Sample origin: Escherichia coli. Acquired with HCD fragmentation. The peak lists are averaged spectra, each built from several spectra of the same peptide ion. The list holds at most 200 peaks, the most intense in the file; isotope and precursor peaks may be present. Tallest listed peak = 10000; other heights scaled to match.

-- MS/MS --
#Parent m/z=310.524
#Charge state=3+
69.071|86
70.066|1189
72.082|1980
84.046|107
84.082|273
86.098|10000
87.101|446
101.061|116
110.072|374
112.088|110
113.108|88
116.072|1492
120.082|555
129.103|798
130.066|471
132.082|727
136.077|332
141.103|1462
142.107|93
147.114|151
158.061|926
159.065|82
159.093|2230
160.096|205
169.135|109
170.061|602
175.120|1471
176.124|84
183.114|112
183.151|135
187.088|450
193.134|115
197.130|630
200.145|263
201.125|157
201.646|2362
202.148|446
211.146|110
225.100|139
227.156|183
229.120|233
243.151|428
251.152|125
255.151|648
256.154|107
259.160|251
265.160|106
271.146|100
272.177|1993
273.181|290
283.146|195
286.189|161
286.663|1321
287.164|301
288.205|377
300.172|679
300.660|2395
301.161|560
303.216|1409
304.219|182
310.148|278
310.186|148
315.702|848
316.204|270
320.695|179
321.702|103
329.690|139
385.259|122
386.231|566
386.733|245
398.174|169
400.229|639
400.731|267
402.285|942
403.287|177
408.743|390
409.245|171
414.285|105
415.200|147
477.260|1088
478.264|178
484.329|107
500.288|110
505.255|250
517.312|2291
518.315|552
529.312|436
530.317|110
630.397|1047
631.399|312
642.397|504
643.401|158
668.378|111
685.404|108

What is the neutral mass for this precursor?
The value is 928.550 Da, the product of (m/z − 1.00728) and 3.

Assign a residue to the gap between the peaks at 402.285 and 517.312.
The spacing of 115.027 matches aspartate (D), whose residue mass is 115.027.

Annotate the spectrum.
175.12 [y1], 303.22 [y2], 402.29 [y3], 201.65 [y3++], 517.31 [y4], 259.16 [y4++], 630.40 [y5], 315.70 [y5++], 408.74 [y6++], 300.17 [b2], 286.19 [y2-NH3], 193.13 [y3-NH3++], 500.29 [y4-NH3], 400.23 [y6-NH3++], 272.18 [a2], 385.26 [a3], 201.13 [int LD-CO], 229.12 [int LD], 415.20 [int WLD], 72.08 [immonium V], 84.08 [immonium K-NH3], 86.10 [immonium L/I], 112.09 [immonium R-NH3], 159.09 [immonium W], 87.10 [immonium L/I 13C], 160.10 [immonium W 13C], 176.12 [y1 13C], 202.15 [y3++ 13C], 273.18 [a2 13C], 304.22 [y2 13C], 316.20 [y5++ 13C], 400.73 [y6-NH3++ 13C], 403.29 [y3 13C], 409.25 [y6++ 13C], 518.32 [y4 13C], 631.40 [y5 13C]

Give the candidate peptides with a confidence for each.
LWLDVKR [confident]

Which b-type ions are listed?
b2.